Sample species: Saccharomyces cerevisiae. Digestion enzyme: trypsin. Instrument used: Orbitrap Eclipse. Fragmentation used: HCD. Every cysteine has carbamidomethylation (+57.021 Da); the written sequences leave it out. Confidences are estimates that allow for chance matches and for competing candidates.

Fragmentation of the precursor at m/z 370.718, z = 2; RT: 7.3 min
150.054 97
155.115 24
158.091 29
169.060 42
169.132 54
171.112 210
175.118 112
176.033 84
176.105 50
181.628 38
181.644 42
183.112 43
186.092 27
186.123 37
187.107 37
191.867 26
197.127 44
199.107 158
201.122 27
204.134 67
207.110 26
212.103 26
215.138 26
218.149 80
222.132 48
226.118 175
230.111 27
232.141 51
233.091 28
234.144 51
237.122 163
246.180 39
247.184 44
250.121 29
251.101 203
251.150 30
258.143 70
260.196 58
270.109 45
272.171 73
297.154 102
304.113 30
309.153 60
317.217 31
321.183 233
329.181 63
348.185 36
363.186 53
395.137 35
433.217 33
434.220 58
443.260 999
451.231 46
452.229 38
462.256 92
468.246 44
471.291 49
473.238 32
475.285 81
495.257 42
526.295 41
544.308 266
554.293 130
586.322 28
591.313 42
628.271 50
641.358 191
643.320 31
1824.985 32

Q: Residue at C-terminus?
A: K = lysine.

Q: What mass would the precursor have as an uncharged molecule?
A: M = (m/z − 1.00728) × 2 = 739.421 Da.

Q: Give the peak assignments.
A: y2 +AK 218.149, y4 +PQ 443.260, y4^2 222.132, y5 +T 544.308, y6 +P 641.358, y6^2 321.183, b2 +VP 197.127, y2-17 201.122, y3-17 329.181, y5-18 526.295, a2 169.132, int PQA 297.154, int PTPQA 495.257

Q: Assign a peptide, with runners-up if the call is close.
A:
1. VPTPQAK, probable, 85%

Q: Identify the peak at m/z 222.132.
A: That's y4^2 at m/z 222.132, in other words the last 4 residues (PQAK), charge 2+.

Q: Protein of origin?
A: Cysteine--tRNA ligase (YNL247W, P53852), residues 26 to 32.

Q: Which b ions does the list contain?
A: b2.